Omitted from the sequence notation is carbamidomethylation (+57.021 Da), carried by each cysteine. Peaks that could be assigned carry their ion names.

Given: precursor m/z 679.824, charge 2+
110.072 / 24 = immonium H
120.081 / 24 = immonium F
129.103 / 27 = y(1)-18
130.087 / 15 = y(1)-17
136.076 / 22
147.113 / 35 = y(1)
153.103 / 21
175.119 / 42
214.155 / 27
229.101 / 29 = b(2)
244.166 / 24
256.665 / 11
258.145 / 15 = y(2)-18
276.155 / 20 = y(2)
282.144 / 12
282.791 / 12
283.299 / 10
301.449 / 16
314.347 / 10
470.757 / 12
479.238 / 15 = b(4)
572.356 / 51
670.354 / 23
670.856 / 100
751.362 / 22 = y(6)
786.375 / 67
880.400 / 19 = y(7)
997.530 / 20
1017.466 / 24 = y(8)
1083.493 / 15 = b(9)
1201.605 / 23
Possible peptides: {"PMLHEFVNDEK": 0.99}
Monoisotopic mass: 1357.6336 Da; Bond coverage: 6 of 10; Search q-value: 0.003; Protein: Sucrase-isomaltase, intestinal (si, A0AC58HWA7); Measured neutral mass: 1357.633 Da; Residues the ladder does not order: P1-M2, F6-D9

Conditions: Sample origin: Danio rerio. Experimental condition: material: gastrointestinal tract. Proteins were cut into peptides with trypsin. The instrument was Q Exactive HF, and the fragmentation method was HCD.